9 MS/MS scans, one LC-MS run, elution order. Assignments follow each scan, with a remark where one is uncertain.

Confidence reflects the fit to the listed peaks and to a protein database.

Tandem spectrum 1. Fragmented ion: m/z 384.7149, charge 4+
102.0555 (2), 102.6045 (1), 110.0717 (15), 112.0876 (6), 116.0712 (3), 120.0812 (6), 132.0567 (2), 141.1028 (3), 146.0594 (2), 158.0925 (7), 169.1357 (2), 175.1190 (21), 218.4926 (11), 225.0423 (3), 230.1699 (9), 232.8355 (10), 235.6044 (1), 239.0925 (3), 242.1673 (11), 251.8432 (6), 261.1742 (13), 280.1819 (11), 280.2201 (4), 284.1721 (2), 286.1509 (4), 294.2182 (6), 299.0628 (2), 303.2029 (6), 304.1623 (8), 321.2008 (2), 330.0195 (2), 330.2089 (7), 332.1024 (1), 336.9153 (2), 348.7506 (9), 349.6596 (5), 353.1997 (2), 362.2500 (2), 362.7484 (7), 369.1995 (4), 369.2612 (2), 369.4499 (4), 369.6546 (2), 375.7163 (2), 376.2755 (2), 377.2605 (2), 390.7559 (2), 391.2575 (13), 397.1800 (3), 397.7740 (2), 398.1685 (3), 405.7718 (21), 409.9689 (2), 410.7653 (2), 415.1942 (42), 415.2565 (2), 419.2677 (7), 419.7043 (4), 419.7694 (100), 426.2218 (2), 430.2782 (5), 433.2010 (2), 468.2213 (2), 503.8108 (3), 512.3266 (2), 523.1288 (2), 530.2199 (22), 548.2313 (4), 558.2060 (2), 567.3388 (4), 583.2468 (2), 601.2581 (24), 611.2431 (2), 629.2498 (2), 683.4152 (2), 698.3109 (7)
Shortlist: unknown

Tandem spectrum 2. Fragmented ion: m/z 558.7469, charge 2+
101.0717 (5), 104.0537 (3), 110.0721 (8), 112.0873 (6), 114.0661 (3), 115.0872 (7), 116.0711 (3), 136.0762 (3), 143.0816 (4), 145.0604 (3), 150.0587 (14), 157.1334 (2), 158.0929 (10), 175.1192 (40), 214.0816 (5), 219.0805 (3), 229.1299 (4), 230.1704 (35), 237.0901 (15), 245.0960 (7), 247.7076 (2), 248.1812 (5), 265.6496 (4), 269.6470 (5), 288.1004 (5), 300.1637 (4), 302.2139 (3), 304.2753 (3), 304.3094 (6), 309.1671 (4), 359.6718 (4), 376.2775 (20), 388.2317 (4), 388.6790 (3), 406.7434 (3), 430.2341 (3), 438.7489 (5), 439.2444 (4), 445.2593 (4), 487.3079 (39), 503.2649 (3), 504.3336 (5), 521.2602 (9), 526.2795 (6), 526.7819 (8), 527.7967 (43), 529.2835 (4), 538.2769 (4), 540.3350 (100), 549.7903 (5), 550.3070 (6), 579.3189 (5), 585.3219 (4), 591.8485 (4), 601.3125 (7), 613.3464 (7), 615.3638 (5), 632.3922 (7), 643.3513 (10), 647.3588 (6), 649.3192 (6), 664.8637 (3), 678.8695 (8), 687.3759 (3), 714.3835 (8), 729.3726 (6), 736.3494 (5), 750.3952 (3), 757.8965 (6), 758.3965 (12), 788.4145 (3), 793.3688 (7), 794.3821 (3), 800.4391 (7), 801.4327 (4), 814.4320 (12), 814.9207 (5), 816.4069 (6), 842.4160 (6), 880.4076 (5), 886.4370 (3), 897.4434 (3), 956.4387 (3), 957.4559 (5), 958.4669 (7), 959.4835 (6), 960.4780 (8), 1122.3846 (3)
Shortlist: {"(+229.16)-GSM(+15.99)QSGSSM": "75%", "another sequence or form": "25%"}
Marked peaks: 150.06 = y1; 237.09 = y2; 521.26 = b3; 649.32 = b4; 736.35 = b5; 793.37 = b6; 880.41 = b7; 219.08 = y2-H2O; 585.32 = b4-CH4SO; 729.37 = b6-CH4SO; 816.41 = b7-CH4SO; 101.07 = immonium Q; 104.05 = immonium M; 230.17 = cleaved tag

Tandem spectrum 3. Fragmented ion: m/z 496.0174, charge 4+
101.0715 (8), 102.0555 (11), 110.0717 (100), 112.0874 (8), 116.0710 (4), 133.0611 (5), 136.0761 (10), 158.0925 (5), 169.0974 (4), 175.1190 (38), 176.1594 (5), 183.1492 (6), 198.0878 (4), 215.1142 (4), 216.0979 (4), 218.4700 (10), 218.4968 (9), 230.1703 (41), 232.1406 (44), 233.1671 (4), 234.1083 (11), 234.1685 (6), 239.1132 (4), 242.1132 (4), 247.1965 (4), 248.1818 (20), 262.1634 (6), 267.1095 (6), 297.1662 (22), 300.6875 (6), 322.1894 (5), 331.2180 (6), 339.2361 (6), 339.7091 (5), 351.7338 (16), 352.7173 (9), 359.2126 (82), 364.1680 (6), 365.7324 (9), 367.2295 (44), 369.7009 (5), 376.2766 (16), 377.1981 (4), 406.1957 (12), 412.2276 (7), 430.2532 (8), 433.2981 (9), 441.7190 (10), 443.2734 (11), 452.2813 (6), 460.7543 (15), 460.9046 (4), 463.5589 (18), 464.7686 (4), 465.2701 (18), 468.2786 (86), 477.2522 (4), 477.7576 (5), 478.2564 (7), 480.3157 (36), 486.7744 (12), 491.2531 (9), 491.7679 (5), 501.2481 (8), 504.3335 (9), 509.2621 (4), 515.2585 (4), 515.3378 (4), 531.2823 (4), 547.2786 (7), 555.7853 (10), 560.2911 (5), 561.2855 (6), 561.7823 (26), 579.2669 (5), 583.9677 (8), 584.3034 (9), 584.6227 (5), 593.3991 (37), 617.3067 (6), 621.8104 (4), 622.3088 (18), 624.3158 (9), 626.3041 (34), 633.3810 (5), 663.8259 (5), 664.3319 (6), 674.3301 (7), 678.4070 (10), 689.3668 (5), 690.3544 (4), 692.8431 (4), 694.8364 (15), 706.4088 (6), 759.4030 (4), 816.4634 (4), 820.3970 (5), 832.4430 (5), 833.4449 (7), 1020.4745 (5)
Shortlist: {"(+229.16)-HLLHESDTDK(+229.16)DGR": "99%"}
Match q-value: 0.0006
Peptide ends: one end was not made by the enzyme
Marked peaks: 175.12 = y1; 232.14 = y2; 352.72 = y4(2+); 460.75 = y6(2+); 561.78 = y8(2+); 626.30 = y9(2+); 694.84 = y10(2+); 463.56 = y10(3+); 501.25 = y11(3+); 367.23 = b1; 480.32 = b2; 593.40 = b3; 365.73 = b4(2+); 430.25 = b5(2+); 531.28 = b7(2+); 158.09 = y1-NH3; 215.11 = y2-NH3; 509.26 = y7-H2O(2+); 464.77 = b6-H2O(2+); 339.24 = a1; 689.37 = int(DTDK(+229.16)); 102.06 = immonium E; 110.07 = immonium H; 112.09 = immonium R-NH3; 230.17 = cleaved tag

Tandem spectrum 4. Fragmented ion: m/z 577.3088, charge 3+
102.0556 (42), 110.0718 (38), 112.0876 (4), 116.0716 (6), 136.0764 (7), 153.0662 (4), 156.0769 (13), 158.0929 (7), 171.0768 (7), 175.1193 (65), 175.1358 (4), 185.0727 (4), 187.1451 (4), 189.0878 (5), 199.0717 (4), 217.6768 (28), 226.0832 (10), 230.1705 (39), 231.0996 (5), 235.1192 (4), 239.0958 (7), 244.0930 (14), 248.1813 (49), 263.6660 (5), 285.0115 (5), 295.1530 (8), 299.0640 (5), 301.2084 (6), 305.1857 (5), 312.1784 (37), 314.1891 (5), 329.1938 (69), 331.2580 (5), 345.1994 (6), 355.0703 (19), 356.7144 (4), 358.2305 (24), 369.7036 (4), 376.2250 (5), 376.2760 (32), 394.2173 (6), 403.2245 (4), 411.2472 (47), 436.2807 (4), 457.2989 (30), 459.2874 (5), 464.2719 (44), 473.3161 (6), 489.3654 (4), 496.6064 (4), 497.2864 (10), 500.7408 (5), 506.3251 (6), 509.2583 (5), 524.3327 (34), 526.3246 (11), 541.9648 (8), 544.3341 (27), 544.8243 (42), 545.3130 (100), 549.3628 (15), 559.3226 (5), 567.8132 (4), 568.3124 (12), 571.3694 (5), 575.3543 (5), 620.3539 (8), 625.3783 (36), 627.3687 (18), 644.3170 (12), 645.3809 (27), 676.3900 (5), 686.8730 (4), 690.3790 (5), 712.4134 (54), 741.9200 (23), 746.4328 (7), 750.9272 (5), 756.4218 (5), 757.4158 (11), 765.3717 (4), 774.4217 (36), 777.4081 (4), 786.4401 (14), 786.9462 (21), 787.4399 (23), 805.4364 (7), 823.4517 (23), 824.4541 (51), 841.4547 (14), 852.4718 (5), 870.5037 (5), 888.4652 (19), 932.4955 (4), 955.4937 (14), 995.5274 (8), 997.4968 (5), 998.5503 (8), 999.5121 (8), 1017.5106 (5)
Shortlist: {"(+229.16)-QVSTENESTLVHR picked at isotope +1": "99%"}
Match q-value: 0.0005
Marked peaks: 175.12 = y1; 312.18 = y2; 411.25 = y3; 524.33 = y4; 625.38 = y5; 712.41 = y6; 841.45 = y7; 955.49 = y8; 358.23 = b1; 457.30 = b2; 544.33 = b3; 645.38 = b4; 774.42 = b5; 888.47 = b6; 1017.51 = b7; 158.09 = y1-NH3; 295.15 = y2-NH3; 394.22 = y3-NH3; 506.33 = y4-H2O; 823.45 = y7-H2O; 526.32 = b3-H2O; 627.37 = b4-H2O; 102.06 = immonium E; 110.07 = immonium H; 112.09 = immonium R-NH3; 230.17 = cleaved tag; 824.45 = y7-H2O isotope

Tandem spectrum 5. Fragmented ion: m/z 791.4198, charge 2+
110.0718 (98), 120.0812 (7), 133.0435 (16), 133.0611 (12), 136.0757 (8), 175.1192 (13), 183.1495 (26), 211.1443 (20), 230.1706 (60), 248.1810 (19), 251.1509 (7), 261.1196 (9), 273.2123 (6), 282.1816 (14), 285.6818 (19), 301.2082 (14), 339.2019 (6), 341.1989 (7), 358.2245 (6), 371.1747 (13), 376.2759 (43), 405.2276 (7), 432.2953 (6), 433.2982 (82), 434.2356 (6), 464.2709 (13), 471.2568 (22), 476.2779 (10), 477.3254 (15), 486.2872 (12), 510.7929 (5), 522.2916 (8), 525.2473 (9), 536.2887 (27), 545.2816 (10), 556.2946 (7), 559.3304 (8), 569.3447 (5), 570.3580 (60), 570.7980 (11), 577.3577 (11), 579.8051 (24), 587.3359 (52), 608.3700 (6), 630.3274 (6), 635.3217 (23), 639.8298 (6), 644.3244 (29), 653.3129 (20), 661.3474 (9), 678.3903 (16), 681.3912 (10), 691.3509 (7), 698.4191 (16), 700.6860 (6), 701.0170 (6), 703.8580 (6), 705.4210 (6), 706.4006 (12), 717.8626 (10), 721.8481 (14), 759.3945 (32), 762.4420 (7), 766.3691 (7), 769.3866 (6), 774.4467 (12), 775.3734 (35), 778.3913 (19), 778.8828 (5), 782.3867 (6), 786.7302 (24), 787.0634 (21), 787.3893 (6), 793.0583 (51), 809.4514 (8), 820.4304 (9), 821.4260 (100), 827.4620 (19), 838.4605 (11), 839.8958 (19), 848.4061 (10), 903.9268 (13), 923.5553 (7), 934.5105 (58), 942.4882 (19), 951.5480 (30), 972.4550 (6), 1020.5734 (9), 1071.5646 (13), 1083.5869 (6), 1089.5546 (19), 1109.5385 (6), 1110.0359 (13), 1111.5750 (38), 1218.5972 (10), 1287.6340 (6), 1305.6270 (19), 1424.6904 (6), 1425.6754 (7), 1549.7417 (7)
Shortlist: {"(+229.16)-QQTPPGLC(+57.02)PLAGN": "80%", "another sequence or form": "20%"}
Marked peaks: 133.06 = y1; 261.12 = y3; 471.26 = y5; 486.29 = b2; 587.34 = b3; 838.46 = b6; 951.55 = b7; 1111.58 = b8; 923.56 = a7; 1083.59 = a8; 282.18 = int(PLA); 339.20 = int(PLAG); 371.17 = int(LC(+57.02)P); 525.25 = int(PPGLC(+57.02)); 133.04 = immonium C(cam); 230.17 = cleaved tag

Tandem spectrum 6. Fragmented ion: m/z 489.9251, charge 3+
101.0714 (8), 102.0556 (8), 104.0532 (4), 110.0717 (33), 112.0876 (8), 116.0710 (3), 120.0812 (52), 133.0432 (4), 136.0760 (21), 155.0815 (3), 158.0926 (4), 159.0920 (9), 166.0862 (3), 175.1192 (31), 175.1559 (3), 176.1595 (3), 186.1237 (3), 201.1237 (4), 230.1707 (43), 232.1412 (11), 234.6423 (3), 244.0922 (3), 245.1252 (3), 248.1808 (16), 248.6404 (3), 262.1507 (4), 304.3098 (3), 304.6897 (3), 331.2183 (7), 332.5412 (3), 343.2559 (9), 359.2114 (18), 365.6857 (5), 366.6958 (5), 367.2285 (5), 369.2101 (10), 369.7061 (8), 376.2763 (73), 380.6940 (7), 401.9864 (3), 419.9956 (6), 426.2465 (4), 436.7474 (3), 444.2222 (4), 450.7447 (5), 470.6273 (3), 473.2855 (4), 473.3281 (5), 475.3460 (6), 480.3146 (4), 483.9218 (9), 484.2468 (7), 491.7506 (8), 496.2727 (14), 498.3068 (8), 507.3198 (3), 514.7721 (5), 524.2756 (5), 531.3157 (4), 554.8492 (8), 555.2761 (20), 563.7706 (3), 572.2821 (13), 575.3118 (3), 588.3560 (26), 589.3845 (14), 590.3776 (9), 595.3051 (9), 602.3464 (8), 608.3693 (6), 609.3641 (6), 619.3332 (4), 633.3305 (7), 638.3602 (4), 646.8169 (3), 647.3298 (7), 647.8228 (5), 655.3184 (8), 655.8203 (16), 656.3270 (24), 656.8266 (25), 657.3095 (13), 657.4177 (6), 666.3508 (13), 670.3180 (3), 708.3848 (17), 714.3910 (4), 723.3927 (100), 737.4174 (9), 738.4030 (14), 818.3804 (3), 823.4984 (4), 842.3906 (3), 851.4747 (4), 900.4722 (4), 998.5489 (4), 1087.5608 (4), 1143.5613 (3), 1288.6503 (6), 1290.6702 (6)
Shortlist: none found

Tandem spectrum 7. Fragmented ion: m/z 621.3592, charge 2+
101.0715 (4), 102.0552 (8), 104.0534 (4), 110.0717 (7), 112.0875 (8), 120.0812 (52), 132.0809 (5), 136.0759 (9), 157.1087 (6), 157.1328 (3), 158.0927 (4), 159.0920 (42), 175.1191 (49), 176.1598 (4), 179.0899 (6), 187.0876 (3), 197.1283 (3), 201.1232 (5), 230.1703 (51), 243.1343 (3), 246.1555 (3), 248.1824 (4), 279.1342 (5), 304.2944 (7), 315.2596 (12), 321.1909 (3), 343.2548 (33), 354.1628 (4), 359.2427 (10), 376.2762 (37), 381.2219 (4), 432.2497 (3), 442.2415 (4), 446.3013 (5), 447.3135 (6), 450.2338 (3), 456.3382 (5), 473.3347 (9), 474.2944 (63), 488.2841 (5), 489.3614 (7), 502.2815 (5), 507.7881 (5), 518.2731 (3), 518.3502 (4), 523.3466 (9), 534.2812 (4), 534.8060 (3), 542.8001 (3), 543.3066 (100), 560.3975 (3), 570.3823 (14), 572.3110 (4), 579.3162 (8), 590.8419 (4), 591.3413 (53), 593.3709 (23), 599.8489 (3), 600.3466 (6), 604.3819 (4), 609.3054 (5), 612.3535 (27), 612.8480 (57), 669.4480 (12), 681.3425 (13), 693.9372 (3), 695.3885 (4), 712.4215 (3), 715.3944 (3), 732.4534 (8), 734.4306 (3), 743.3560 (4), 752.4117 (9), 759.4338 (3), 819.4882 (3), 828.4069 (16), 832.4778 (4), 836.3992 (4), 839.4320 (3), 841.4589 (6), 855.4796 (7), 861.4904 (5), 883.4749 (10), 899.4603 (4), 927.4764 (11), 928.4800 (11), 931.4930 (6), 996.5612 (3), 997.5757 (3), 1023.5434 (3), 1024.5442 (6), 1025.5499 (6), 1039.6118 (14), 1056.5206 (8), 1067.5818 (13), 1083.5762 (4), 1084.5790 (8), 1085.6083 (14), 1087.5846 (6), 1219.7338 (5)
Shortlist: {"(+229.16)-LLFEELAR with a sodium ion in place of a proton (+21.982 Da) (unlocalised)": "65%", "another sequence or form": "35%"}
Marked peaks: 175.12 = y1; 246.16 = y2; 359.24 = y3; 899.46 = y7; 450.23 = y7(2+); 343.25 = b1; 456.34 = b2; 732.45 = b4; 883.47 = b5; 996.56 = b6; 157.11 = y1-H2O; 158.09 = y1-NH3; 315.26 = a1; 855.48 = a5; 612.35 = prec-H2O(2+); 612.85 = prec-NH3(2+); 102.06 = immonium E; 112.09 = immonium R-NH3; 120.08 = immonium F; 230.17 = cleaved tag

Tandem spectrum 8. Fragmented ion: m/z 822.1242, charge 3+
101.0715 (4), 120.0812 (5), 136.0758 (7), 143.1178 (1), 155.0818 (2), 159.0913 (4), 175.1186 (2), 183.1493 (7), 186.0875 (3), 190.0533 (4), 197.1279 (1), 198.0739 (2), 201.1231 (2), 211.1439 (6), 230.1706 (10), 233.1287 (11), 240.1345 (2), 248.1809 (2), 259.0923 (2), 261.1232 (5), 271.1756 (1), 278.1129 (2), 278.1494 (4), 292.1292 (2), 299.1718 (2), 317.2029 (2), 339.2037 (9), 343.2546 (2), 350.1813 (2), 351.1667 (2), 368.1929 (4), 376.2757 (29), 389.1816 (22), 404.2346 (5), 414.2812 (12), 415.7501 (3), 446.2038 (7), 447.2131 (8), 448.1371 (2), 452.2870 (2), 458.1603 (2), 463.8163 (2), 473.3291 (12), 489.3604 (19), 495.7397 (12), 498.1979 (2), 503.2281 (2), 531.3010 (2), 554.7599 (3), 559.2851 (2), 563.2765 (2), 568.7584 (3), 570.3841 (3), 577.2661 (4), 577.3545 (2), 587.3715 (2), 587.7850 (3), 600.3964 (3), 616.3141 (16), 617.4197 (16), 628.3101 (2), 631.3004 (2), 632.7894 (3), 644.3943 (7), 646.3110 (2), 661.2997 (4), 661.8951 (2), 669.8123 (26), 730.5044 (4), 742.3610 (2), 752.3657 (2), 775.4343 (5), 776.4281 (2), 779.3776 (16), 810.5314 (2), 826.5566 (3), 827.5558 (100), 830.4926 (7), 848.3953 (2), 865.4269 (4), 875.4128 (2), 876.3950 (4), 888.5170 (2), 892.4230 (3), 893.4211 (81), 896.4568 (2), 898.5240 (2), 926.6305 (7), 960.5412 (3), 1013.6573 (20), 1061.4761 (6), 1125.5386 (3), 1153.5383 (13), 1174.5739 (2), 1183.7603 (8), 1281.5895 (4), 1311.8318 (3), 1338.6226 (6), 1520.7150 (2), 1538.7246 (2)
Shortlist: {"(+229.16)-SSPDYNPYQGISVPLQLK(+229.16)": "99%"}
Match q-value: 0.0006
Protein's organism: Rattus norvegicus
Peptide ends: one end was not made by the enzyme
Marked peaks: 376.28 = y1; 489.36 = y2; 617.42 = y3; 730.50 = y4; 827.56 = y5; 414.28 = y5(2+); 926.63 = y6; 463.82 = y6(2+); 1013.66 = y7; 1183.76 = y9; 1311.83 = y10; 317.20 = b1; 404.23 = b2; 616.31 = b4; 779.38 = b5; 893.42 = b6; 1153.54 = b8; 1281.59 = b9; 1338.62 = b10; 1538.72 = b12; 600.40 = y3-NH3; 810.53 = y5-NH3; 875.41 = b6-H2O; 876.40 = b6-NH3; 1520.72 = b12-H2O; 865.43 = a6; 1125.54 = a8; 183.15 = int(PL-CO); 186.09 = int(QG); 197.13 = int(VP); 201.12 = int(IS); 211.14 = int(PL); 233.13 = int(PY-CO); 261.12 = int(PY); 278.11 = int(YN); 292.13 = int(YQ); 299.17 = int(QGI); 339.20 = int(PLQ); 389.18 = int(PYQ); 446.20 = int(PYQG); 452.29 = int(PLQL); 503.23 = int(NPYQ); 559.29 = int(PYQGI); 101.07 = immonium Q; 136.08 = immonium Y; 230.17 = cleaved tag

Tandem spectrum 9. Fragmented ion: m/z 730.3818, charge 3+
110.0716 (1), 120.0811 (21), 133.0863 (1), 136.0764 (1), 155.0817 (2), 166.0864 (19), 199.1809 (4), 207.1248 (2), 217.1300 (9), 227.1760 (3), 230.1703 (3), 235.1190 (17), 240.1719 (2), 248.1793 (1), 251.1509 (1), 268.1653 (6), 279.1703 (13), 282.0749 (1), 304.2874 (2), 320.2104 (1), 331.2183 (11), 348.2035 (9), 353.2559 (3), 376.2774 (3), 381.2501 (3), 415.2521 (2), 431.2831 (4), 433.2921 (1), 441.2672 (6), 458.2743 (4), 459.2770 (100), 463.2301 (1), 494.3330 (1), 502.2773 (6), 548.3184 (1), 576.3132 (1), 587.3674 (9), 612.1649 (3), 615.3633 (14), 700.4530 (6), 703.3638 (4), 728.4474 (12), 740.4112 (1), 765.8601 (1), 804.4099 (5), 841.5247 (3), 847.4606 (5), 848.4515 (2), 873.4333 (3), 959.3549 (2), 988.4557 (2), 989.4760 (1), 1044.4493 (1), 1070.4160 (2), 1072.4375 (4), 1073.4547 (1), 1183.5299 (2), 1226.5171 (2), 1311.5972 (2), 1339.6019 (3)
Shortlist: {"(+229.16)-TQPM(+15.99)TC(+47.98)DLPHLPGLLLF": "60%", "(+229.16)-TQP(+15.99)MTC(+47.98)DLPHLPGLLLF": "25%"}
Too few site-determining ions to place the modification firmly.
Marked peaks for the first candidate: 166.09 = y1; 279.17 = y2; 331.22 = b1; 459.28 = b2; 703.36 = b4; 804.41 = b5; 765.86 = b11(2+); 441.27 = b2-H2O; 740.41 = b5-CH4SO; 431.28 = a2; 155.08 = int(PG); 199.18 = int(LL-CO); 207.12 = int(PH-CO); 227.18 = int(LL); 235.12 = int(PH); 251.15 = int(HL); 268.17 = int(LPG); 348.20 = int(LPH); 381.25 = int(LPGL); 463.23 = int(DLPH); 494.33 = int(PGLLL); 502.28 = int(PHLPG); 612.16 = int(PM(+15.99)TC(+47.98)D); 615.36 = int(PHLPGL); 110.07 = immonium H; 120.08 = immonium F; 230.17 = cleaved tag

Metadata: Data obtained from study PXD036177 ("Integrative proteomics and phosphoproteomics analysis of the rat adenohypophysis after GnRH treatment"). Species sampled: Rattus norvegicus. Experimental condition: material: adenohypophysis; multiplexed conditions: negative control and GnRH (gonadorelin) treated. Cleavage enzyme: trypsin. The measurements used Q Exactive HF as the mass spectrometer and HCD for fragmentation.